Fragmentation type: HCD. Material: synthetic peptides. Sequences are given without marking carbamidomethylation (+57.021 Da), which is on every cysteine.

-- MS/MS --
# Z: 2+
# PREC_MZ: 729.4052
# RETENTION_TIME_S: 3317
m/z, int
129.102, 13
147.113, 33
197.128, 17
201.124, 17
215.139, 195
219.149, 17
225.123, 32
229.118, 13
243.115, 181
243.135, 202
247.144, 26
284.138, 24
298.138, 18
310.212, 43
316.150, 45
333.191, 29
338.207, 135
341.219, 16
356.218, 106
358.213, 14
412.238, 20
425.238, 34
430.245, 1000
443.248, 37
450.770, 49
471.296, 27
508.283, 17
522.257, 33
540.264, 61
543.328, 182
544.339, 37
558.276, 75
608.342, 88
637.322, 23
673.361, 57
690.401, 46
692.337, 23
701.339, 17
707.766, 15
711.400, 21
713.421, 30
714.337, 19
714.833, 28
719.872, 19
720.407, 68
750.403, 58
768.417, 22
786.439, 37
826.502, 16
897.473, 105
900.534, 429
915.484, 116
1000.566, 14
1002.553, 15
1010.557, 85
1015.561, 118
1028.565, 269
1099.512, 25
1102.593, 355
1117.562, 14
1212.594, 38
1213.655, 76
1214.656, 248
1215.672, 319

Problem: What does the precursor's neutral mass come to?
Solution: Taking the proton mass 1.00728 off the m/z and then multiplying by 2 gives 1456.796 Da.

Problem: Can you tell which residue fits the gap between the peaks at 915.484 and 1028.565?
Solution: The residue matching the gap of 113.081 is leucine or isoleucine (L/I), residue mass 113.084.

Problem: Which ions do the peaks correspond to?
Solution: y1 +K at 147.113 | y2 +W at 333.191 | y3 +P at 430.245 | y4 +I at 543.328 | y5 +F at 690.401 | y7 +PL at 900.534 | y7++ at 450.770 | y8 +D at 1015.561 | y8++ at 508.283 | y9 +S at 1102.593 | y10 +I at 1215.672 | y10++ at 608.342 | b2 +EI at 243.135 | b3 +I at 356.218 | b4 +S at 443.248 | b5 +D at 558.276 | b7 +PL at 768.417 | b8 +F at 915.484 | b9 +I at 1028.565 | y1-H2O at 129.102 | b2-H2O at 225.123 | b3-H2O at 338.207 | b4-H2O at 425.238 | b5-H2O at 540.264 | b6-H2O at 637.322 | b7-H2O at 750.403 | b8-H2O at 897.473 | b9-H2O at 1010.557 | a2 at 215.139 | a9 at 1000.566 | precursor-H2O++ at 720.407 | internal IS at 201.124 | internal PW at 284.138 | internal ISD-H2O at 298.138 | internal ISD at 316.150 | internal PLF at 358.213 | internal PLFI at 471.296

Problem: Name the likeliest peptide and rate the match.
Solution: EIISDPLFIPWK, 99%

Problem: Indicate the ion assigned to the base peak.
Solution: m/z 430.245 is identified as y3, representing the last 3 residues (PWK), charge 1+.

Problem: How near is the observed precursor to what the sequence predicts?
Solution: m/z (calc) = 729.4056; error = -0.5 ppm.

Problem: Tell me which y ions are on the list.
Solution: y1, y2, y3, y4, y5, y7, y8, y9 and y10.

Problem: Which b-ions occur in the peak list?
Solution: b2, b3, b4, b5, b7, b8 and b9.